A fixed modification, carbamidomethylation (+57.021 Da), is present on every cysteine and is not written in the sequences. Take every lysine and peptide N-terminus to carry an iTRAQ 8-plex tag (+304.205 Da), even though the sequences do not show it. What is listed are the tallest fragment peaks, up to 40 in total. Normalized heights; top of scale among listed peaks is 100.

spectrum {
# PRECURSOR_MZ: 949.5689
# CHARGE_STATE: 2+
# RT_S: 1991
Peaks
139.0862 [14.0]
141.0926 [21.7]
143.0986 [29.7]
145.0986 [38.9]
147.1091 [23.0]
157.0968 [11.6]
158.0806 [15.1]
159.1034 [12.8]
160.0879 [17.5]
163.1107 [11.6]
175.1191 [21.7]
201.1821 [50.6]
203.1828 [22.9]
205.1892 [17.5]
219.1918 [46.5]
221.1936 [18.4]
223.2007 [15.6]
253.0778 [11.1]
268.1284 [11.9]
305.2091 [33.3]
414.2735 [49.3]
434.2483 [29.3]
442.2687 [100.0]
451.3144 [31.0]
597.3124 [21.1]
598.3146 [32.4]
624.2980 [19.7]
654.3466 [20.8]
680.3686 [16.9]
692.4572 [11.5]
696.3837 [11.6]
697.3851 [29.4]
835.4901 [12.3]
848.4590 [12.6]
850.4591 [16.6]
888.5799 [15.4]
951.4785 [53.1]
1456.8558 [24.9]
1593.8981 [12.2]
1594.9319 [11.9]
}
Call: HPDVLGSPVIQK (prob. 90%)
Mods: only the fixed ones | Monoisotopic mass: 1897.1247 Da | Precursor mass error: -0.7 ppm | Bonds covered: 5 of 11 | Protein: Mannose-6-phosphate isomerase (C7M84_004860, A0A3R7SV40) | Location: 69-80 | Protein's organism: Penaeus vannamei | Neutral mass: 1897.123 Da
Annotation:
ion	m/z
y1 +K	451.31
y3 +IQ	692.46
y5 +PV	888.58
y11	1456.86
b1 +H	442.27
b3 +PD	654.35
a1	414.27
intact tag	305.21

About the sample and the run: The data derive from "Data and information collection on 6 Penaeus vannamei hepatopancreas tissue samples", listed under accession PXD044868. The sample material stems from Penaeus vannamei. Experimental condition: material: hepatopancreas; treatment: white spot syndrome virus infection; time: 12 h post infection. The protein sample was treated with trypsin for digestion. The mass spectrometer was Q Exactive HF.